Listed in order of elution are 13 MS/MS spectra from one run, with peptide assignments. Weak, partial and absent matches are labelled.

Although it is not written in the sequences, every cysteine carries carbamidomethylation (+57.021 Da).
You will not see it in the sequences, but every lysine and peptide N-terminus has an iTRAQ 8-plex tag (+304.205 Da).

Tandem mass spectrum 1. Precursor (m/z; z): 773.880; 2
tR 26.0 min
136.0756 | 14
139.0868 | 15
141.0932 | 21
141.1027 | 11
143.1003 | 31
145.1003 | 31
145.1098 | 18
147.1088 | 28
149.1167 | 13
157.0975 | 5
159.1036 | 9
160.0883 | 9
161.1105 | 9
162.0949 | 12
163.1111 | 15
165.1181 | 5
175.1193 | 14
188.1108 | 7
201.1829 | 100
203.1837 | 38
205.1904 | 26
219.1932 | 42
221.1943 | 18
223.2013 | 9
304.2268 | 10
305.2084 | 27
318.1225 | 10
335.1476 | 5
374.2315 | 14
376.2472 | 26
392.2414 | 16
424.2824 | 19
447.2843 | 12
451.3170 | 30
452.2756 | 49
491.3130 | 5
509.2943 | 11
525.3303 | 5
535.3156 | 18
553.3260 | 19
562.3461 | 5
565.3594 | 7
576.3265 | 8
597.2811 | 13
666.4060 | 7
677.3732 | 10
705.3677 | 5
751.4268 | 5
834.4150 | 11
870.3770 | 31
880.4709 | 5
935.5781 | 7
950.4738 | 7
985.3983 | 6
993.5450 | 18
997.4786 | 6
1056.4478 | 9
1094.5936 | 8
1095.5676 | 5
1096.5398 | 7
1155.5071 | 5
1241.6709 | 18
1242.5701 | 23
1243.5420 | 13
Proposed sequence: SVADSGEYVCR
Confidence: high, 90%
Modifications: only the fixed ones | Molecular formula: C57[13C]7H103N18[15N]O23S | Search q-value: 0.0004 | Protein: Basement membrane-specific heparan sulfate proteoglycan core protein (HSPG2, P98160)
Ion assignments:
| m/z | ion |
|---|---|
| 870.3770 | y(7) |
| 392.2414 | b(1) |
| 175.1193 | y(1) |
| 136.0756 | imm. Y |
| 597.2811 | y(4) |
| 318.1225 | y(2)-NH3 |
| 677.3732 | b(4) |
| 1056.4478 | y(9) |
| 950.4738 | b(7) |
| 985.3983 | y(8) |
| 335.1476 | y(2) |
| 491.3130 | b(2) |
| 1155.5071 | y(10) |
| 562.3461 | b(3) |

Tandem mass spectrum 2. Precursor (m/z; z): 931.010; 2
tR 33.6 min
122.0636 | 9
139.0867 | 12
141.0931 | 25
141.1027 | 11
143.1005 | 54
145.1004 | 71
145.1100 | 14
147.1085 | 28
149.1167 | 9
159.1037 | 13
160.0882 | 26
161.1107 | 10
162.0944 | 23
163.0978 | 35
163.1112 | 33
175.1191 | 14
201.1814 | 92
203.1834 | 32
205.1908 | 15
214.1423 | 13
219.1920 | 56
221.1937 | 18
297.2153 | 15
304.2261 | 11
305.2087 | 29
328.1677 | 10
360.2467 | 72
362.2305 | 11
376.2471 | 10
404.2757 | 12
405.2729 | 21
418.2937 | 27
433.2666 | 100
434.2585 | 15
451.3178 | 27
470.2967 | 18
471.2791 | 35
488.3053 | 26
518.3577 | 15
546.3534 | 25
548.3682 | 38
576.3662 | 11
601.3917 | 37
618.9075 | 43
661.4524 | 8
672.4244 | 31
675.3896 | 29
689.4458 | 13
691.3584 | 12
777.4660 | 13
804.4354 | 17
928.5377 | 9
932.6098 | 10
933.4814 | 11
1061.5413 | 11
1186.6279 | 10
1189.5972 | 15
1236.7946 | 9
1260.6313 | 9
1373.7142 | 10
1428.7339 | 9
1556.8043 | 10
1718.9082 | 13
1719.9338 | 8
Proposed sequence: QLEELERERQAR
Confidence: low, 55%
Ion assignments:
| m/z | ion |
|---|---|
| 433.2666 | b(1) |
| 305.2087 | whole tag |
| 675.3896 | b(3) |
| 546.3534 | b(2) |
| 405.2729 | a(1) |
| 804.4354 | b(4) |
| 518.3577 | a(2) |
| 175.1191 | y(1) |
| 1186.6279 | y(9) |
| 1428.7339 | y(11) |

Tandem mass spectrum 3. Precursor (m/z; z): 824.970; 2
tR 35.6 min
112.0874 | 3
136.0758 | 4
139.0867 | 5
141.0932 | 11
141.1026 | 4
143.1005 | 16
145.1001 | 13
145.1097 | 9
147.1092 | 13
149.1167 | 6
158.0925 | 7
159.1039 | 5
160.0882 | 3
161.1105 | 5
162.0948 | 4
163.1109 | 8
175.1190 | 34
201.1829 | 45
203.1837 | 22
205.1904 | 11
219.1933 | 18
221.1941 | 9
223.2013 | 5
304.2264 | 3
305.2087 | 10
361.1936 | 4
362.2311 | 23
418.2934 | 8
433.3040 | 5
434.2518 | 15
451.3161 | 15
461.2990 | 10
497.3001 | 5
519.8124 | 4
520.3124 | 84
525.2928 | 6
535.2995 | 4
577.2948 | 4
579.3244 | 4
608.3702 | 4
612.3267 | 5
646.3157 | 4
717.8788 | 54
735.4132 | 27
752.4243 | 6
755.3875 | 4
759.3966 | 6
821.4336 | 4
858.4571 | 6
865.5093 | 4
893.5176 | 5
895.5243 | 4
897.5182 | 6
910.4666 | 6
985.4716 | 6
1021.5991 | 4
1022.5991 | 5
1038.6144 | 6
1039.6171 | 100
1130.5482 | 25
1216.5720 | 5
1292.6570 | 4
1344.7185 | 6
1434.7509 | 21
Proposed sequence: ETGYTELVK selected as M+1
Confidence: low, 40%
Ion assignments:
| m/z | ion |
|---|---|
| 1039.6171 | y(6)-H2O iso1 |
| 520.3124 | y(6)-H2O++ iso1 |
| 434.2518 | b(1) |
| 451.3161 | y(1) |
| 305.2087 | whole tag |
| 1038.6144 | y(6)-H2O |
| 985.4716 | b(6) |
| 433.3040 | y(1)-H2O |
| 519.8124 | y(6)-H2O++ |
| 755.3875 | b(4) |
| 535.2995 | b(2) |
| 136.0758 | imm. Y |

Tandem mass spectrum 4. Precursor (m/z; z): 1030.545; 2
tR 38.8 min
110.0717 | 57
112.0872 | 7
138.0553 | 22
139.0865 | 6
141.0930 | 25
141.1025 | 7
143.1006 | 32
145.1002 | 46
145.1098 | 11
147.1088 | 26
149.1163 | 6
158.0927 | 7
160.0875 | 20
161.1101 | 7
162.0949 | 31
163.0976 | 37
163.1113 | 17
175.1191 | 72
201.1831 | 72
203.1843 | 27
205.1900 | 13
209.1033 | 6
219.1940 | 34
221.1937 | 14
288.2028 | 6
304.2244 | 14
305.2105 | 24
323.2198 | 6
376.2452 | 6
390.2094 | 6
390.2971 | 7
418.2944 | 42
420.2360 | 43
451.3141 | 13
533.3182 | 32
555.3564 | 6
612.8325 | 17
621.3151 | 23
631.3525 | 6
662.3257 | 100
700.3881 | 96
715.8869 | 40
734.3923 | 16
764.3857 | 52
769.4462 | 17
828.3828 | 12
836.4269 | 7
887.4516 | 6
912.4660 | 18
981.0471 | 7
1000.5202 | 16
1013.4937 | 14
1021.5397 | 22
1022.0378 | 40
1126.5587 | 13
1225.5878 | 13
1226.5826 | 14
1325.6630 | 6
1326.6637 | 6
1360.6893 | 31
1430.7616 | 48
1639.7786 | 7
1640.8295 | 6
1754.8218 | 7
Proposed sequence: IDSSEGVRPDGFAHIR
Confidence: moderate, 80%
Ion assignments:
| m/z | ion |
|---|---|
| 700.3881 | y(6) |
| 175.1191 | y(1) |
| 110.0717 | imm. H |
| 764.3857 | y(14)++ |
| 418.2944 | b(1) |
| 1022.0378 | p-NH3++ |
| 533.3182 | b(2) |
| 1360.6893 | b(10) |
| 305.2105 | whole tag |
| 1021.5397 | p-H2O++ |
| 912.4660 | y(8) |
| 612.8325 | y(11)++ |
| 836.4269 | b(5) |
| 158.0927 | y(1)-NH3 |
| 390.2971 | a(1) |
| 112.0872 | imm. R-NH3 |
| 288.2028 | y(2) |

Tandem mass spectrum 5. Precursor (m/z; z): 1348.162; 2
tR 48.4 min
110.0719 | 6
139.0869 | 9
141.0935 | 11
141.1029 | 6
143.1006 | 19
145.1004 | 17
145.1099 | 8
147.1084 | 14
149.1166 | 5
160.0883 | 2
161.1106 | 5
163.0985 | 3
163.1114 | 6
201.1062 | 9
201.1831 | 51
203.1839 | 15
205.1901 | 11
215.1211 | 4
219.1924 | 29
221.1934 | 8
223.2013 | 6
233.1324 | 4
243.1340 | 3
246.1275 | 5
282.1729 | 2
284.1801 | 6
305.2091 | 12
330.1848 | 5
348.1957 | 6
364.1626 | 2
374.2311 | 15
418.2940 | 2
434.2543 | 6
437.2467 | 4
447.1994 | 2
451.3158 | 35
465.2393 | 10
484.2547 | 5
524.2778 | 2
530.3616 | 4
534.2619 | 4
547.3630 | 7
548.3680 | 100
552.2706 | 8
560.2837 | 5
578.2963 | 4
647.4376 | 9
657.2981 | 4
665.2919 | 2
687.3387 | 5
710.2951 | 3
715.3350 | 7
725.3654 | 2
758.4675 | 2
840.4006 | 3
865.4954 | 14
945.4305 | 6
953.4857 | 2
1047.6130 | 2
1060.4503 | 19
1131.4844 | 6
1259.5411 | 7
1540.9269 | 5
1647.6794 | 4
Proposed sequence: CSYTEDAQCIDGTIEVPK selected as M+1
Confidence: very high, 99%
Modifications: only the fixed ones | Molecular formula: C100[13C]14H184N28[15N]2O40S2 | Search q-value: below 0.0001 | Protein: Beta-2-glycoprotein 1 (APOH, P02749)
Ion assignments:
| m/z | ion |
|---|---|
| 548.3680 | y(2) |
| 451.3158 | y(1) |
| 1060.4503 | b(6) |
| 305.2091 | whole tag |
| 465.2393 | b(1) |
| 647.4376 | y(3) |
| 552.2706 | b(2) |
| 1259.5411 | b(8) |
| 715.3350 | b(3) |
| 945.4305 | b(5) |
| 1131.4844 | b(7) |
| 687.3387 | a(3) |
| 437.2467 | a(1) |
| 534.2619 | b(2)-H2O |
| 530.3616 | y(2)-H2O |
| 1647.6794 | b(11) |
| 524.2778 | a(2) |
| 1047.6130 | y(7) |
| 758.4675 | y(4)-H2O |

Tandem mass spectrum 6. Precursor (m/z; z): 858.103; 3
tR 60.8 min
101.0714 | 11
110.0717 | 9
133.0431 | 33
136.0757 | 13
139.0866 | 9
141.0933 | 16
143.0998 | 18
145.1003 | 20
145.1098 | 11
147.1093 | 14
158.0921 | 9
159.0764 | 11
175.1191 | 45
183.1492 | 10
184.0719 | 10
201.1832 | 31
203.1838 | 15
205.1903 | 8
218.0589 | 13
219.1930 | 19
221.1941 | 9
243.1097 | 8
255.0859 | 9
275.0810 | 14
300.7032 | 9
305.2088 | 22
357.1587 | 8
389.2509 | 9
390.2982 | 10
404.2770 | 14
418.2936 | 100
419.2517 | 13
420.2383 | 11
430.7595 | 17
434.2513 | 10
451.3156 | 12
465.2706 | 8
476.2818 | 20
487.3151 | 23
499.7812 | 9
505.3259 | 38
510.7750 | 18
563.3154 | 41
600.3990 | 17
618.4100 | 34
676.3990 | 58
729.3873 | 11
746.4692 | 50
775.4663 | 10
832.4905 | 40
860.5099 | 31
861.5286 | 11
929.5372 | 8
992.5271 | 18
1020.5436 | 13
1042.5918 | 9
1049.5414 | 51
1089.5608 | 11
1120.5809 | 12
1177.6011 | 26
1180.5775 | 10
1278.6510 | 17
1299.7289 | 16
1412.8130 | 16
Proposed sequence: LSLQNCCLTGAGCGVLSSTLR selected as M+1
Confidence: very high, 99%
Modifications: only the fixed ones | Molecular formula: C98[13C]7H183N32[15N]O35S3 | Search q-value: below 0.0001 | Protein: Ribonuclease inhibitor (RNH1, P13489)
Ion assignments:
| m/z | ion |
|---|---|
| 418.2936 | b(1) |
| 676.3990 | y(6) |
| 1049.5414 | y(10) |
| 746.4692 | b(4) |
| 175.1191 | y(1) |
| 563.3154 | y(5) |
| 832.4905 | y(8) |
| 505.3259 | b(2) |
| 618.4100 | b(3) |
| 133.0431 | imm. C(cam) |
| 860.5099 | b(5) |
| 1177.6011 | y(12) |
| 487.3151 | b(2)-H2O |
| 476.2818 | y(4) |
| 992.5271 | y(9) |
| 1278.6510 | y(13) |
| 600.3990 | b(3)-H2O |
| 275.0810 | int. NC |
| 1020.5436 | b(6) |
| 218.0589 | int. GC |
| 1120.5809 | y(11) |
| 159.0764 | int. TG |
| 101.0714 | imm. Q |
| 1180.5775 | b(7) |
| 775.4663 | y(7) |
| 390.2982 | a(1) |
| 389.2509 | y(3) |
| 158.0921 | y(1)-NH3 |
| 243.1097 | int. QN |

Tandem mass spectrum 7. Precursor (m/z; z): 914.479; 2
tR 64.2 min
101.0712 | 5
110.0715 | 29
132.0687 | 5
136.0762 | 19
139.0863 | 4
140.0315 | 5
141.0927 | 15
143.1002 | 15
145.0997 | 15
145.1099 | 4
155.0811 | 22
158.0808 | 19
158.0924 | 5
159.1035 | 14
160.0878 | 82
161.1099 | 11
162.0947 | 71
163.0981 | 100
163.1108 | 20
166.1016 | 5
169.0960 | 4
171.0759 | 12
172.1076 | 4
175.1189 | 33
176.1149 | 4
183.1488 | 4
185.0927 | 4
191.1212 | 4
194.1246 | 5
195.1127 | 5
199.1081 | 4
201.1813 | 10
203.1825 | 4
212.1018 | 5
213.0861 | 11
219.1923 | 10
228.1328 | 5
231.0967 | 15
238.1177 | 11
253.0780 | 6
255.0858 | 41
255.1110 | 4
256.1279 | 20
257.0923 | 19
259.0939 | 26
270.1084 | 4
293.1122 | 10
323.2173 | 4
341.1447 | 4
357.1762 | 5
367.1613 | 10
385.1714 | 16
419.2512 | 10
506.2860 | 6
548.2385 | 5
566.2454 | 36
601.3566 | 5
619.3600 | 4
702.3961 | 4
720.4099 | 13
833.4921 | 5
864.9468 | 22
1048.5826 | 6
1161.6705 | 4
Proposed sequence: NSITLTNLTPGTEY
Confidence: high, 85%
Modifications: only the fixed ones | Molecular formula: C73[13C]7H130N19[15N]O28 | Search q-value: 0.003 | Protein: Fibronectin (FN1, P02751)
Ion assignments:
| m/z | ion |
|---|---|
| 566.2454 | y(5) |
| 136.0762 | imm. Y |
| 720.4099 | b(4) |
| 419.2512 | b(1) |
| 293.1122 | y(2)-H2O |
| 506.2860 | b(2) |
| 1048.5826 | b(7) |
| 833.4921 | b(5) |
| 548.2385 | y(5)-H2O |
| 601.3566 | b(3)-H2O |
| 702.3961 | b(4)-H2O |
| 619.3600 | b(3) |
| 1161.6705 | b(8) |

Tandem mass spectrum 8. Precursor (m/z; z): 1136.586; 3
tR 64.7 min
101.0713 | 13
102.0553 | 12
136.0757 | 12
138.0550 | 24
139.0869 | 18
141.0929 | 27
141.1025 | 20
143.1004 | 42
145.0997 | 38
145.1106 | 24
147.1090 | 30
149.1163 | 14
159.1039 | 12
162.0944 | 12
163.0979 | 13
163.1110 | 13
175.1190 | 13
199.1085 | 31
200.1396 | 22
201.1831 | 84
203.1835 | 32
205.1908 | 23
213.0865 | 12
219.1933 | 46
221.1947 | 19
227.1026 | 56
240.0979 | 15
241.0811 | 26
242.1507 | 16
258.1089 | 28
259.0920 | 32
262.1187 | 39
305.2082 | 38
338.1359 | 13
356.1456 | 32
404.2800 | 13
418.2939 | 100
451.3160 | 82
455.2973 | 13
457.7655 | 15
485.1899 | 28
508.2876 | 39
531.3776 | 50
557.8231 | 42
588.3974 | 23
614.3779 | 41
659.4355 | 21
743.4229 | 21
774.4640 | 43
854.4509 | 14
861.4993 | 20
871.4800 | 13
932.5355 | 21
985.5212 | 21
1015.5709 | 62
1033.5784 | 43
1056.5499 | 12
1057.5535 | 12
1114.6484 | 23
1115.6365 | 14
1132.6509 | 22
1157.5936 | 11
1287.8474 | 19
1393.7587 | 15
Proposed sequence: LLGADSATVFNIQEPEEETANQEYK selected as M+3
Confidence: very high, 98%
Modifications: only the fixed ones | Molecular formula: C135[13C]14H234N36[15N]2O52 | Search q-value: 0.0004 | Protein: Palladin (PALLD, Q8WX93)
Ion assignments:
| m/z | ion |
|---|---|
| 418.2939 | b(1) |
| 451.3160 | y(1) |
| 1015.5709 | b(8)-H2O |
| 531.3776 | b(2) |
| 774.4640 | b(5) |
| 1033.5784 | b(8) |
| 614.3779 | y(2) |
| 356.1456 | int. EPE |
| 588.3974 | b(3) |
| 1132.6509 | b(9) |
| 659.4355 | b(4) |
| 743.4229 | y(3) |
| 985.5212 | y(5) |
| 932.5355 | b(7) |
| 861.4993 | b(6) |
| 242.1507 | int. LGA |
| 1393.7587 | b(11) |
| 854.4509 | y(4)-NH3 |
| 871.4800 | y(4) |
| 338.1359 | int. EPE-H2O |
| 101.0713 | imm. Q |
| 1057.5535 | y(6) iso1 |
| 136.0757 | imm. Y |
| 1056.5499 | y(6) |
| 102.0553 | imm. E |
| 1157.5936 | y(7) |

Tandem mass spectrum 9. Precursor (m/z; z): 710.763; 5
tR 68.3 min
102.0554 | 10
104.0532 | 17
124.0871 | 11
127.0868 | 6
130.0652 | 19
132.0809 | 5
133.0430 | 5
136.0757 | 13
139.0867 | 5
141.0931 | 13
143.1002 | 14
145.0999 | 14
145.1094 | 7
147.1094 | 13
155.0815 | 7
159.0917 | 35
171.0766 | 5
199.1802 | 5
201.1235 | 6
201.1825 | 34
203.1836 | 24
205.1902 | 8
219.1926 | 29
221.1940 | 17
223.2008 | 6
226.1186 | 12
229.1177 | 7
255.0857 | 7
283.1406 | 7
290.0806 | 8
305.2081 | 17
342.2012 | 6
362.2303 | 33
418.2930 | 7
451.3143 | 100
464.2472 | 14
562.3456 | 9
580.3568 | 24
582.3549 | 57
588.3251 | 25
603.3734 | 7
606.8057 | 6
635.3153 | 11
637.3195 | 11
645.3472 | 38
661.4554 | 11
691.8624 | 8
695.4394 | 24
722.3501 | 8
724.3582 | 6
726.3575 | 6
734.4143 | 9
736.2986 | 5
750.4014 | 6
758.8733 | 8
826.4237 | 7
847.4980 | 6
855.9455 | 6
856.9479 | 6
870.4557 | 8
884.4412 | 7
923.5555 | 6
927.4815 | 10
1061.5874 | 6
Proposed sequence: GPEGPQGPP(+15.99)GHQGPPGPDECEILDIIMK selected as M+3
Confidence: moderate, 65%
Not ruled out: GPEGPQGPPGHQGPP(+15.99)GPDECEILDIIMK selected as M+3 (very low, 15%)
The site of the modification is ambiguous.
Protein: Collagen alpha-1(VI) chain (COL6A1, P12109)
Ion assignments under the best match:
| m/z | ion |
|---|---|
| 451.3143 | y(1) |
| 582.3549 | y(2) |
| 645.3472 | b(4) |
| 362.2303 | b(1) |
| 588.3251 | b(3) |
| 695.4394 | y(3) |
| 104.0532 | imm. M |
| 102.0554 | imm. E |
| 927.4815 | b(7) |
| 870.4557 | b(6) |
| 758.8733 | b(13)++ |
| 283.1406 | int. GPQ |
| 884.4412 | b(16)++ |
| 923.5555 | y(5) |
| 342.2012 | int. ILD |
| 133.0430 | imm. C(cam) |

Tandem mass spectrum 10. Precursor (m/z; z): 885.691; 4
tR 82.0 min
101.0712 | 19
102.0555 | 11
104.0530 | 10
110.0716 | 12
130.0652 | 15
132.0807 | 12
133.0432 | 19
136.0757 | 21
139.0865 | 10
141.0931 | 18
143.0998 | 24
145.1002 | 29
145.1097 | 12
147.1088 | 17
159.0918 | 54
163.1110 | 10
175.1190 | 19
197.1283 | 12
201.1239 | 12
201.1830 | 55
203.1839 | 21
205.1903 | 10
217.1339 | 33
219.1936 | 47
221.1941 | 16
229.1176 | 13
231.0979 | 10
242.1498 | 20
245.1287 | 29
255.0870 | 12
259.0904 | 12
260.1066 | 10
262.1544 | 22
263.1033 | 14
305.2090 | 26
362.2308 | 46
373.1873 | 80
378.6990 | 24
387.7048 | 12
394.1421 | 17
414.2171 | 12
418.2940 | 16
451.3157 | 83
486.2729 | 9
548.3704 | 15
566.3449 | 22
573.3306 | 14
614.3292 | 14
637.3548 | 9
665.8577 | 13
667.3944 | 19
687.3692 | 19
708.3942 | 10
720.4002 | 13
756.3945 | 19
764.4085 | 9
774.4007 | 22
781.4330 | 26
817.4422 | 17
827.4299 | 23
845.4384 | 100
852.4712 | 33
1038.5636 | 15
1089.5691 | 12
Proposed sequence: GPGGNSAPFQLQMFDIVCSTSWANTDK selected as M+3
Confidence: high, 90%
Modifications: only the fixed ones | Molecular formula: C141[13C]14H238N40[15N]2O48S2 | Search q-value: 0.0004 | Protein: Collagen alpha-1(XIV) chain (COL14A1, Q05707)
Ion assignments:
| m/z | ion |
|---|---|
| 845.4384 | b(7) |
| 451.3157 | y(1) |
| 373.1873 | int. PFQ |
| 159.0918 | imm. W |
| 362.2308 | b(1) |
| 852.4712 | y(5) |
| 305.2090 | whole tag |
| 781.4330 | y(4) |
| 827.4299 | b(7)-H2O |
| 774.4007 | b(6) |
| 566.3449 | y(2) |
| 133.0432 | imm. C(cam) |
| 101.0712 | imm. Q |
| 756.3945 | b(6)-H2O |
| 667.3944 | y(3) |
| 687.3692 | b(5) |
| 817.4422 | a(7) |
| 394.1421 | int. MFD |
| 1038.5636 | y(6) |
| 573.3306 | b(4) |
| 614.3292 | int. PFQLQ |
| 1089.5691 | b(9) |
| 104.0530 | imm. M |
| 764.4085 | y(4)-NH3 |
| 486.2729 | int. PFQL |

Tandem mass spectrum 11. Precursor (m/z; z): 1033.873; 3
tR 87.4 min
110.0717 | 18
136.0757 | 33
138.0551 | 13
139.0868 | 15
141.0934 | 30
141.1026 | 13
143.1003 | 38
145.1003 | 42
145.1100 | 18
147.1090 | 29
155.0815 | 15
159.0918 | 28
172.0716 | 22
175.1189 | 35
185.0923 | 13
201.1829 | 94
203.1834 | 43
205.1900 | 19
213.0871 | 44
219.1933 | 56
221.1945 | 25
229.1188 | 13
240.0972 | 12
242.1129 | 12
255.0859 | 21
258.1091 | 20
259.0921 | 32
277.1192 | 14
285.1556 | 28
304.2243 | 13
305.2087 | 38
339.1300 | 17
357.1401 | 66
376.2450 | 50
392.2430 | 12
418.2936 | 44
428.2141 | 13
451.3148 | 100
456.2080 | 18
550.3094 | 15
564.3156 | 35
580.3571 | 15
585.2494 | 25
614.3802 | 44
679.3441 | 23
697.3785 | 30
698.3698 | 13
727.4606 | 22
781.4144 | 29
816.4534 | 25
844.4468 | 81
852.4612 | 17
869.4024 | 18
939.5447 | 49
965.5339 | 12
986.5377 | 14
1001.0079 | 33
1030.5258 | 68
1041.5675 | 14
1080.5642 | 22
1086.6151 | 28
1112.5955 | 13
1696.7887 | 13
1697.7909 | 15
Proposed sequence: SGTFFWPGSDVEINGIFPDIYK selected as M+2
Confidence: low, 45%
Not ruled out: SGTFFWPGSDVEIN(+0.98)GIFPDIYK selected as M+1 (low, 45%)
The 1 Da shift has two readings: isotope or deamidation.
Protein: Ectonucleotide pyrophosphatase/phosphodiesterase family member 1 (ENPP1, P22413)
Ion assignments under the best match:
| m/z | ion |
|---|---|
| 451.3148 | y(1) |
| 844.4468 | b(5) |
| 1030.5258 | b(6) |
| 357.1401 | int. PGSD |
| 939.5447 | y(5) |
| 614.3802 | y(2) |
| 305.2087 | whole tag |
| 136.0757 | imm. Y |
| 697.3785 | b(4) |
| 285.1556 | int. ING |
| 159.0918 | imm. W |
| 1086.6151 | y(6) |
| 585.2494 | int. PGSDVE |
| 816.4534 | a(5) |
| 727.4606 | y(3) |
| 456.2080 | int. PGSDV |
| 550.3094 | b(3) |
| 242.1129 | int. PGS |
| 392.2430 | b(1) |

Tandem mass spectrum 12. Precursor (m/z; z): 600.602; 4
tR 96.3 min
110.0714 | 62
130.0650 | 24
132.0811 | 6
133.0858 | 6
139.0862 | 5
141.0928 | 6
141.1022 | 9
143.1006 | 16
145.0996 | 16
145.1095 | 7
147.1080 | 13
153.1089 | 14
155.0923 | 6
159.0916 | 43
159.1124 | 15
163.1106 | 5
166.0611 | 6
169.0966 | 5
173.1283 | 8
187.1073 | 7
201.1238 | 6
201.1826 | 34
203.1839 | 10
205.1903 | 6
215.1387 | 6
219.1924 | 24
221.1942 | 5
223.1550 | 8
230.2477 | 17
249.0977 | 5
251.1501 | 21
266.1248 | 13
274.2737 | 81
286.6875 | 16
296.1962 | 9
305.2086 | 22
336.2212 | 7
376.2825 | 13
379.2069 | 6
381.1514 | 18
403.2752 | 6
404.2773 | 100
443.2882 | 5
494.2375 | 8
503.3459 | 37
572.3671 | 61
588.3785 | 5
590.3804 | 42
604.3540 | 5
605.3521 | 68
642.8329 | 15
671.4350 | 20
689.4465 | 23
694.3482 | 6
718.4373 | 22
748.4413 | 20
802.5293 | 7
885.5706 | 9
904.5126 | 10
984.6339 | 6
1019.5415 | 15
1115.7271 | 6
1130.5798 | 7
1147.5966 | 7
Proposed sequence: VVSVLTVLHQDWLN(-17.03)GK
Confidence: moderate, 75%
Ion assignments:
| m/z | ion |
|---|---|
| 404.2773 | b(1) |
| 605.3521 | y(3) |
| 110.0714 | imm. H |
| 572.3671 | b(3)-H2O |
| 159.0916 | imm. W |
| 590.3804 | b(3) |
| 503.3459 | b(2) |
| 689.4465 | b(4) |
| 305.2086 | whole tag |
| 718.4373 | y(4) |
| 251.1501 | int. LH |
| 671.4350 | b(4)-H2O |
| 748.4413 | b(11)++ |
| 381.1514 | int. HQD |
| 1019.5415 | y(6) |
| 159.1124 | int. VS-CO |
| 642.8329 | y(8)++ |
| 376.2825 | a(1) |
| 266.1248 | int. HQ |
| 904.5126 | y(5) |
| 885.5706 | b(6)-H2O |
| 173.1283 | int. TV-CO |
| 223.1550 | int. LH-CO |
| 802.5293 | b(5) |
| 1147.5966 | y(7) |
| 1130.5798 | y(7)-NH3 |
| 187.1073 | int. VS |
| 215.1387 | int. LT |
| 379.2069 | int. LHQ |
| 984.6339 | b(7)-H2O |
| 1115.7271 | b(8) |
| 201.1238 | int. TV |
| 169.0966 | int. VS-H2O |

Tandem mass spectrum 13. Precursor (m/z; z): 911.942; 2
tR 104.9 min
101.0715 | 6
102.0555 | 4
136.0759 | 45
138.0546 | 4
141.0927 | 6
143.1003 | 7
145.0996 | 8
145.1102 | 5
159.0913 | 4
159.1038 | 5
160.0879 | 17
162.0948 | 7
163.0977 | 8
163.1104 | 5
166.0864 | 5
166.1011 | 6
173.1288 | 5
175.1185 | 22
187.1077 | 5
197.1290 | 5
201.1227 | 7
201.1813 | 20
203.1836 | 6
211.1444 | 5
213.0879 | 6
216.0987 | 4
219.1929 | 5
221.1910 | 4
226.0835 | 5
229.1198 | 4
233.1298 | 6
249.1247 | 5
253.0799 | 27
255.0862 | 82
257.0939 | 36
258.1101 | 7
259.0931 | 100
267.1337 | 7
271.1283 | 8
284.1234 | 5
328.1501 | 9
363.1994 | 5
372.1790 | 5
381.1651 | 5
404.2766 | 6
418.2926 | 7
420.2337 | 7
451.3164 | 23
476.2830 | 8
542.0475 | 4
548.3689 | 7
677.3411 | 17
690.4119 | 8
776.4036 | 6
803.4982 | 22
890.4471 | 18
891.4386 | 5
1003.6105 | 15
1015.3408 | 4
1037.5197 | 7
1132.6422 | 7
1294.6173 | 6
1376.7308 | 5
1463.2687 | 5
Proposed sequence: DQEVNFQEYVTF
Confidence: high, 95%
Modifications: only the fixed ones | Molecular formula: C76[13C]7H119N18[15N]O27 | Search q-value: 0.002 | Protein: Protein S100-A6 (S100A6, P06703)
Ion assignments:
| m/z | ion |
|---|---|
| 136.0759 | imm. Y |
| 890.4471 | b(5) |
| 677.3411 | b(3) |
| 267.1337 | y(2) |
| 420.2337 | b(1) |
| 1037.5197 | b(6) |
| 101.0715 | imm. Q |
| 776.4036 | b(4) |
| 1294.6173 | b(8) |
| 249.1247 | y(2)-H2O |
| 166.0864 | y(1) |
| 102.0555 | imm. E |

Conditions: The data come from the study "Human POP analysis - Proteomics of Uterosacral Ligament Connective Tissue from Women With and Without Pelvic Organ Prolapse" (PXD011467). The material is from Homo sapiens. Conditions of this sample: material: uterosacral ligament connective tissue. Digestion enzyme: trypsin. The peptides were measured on Q Exactive.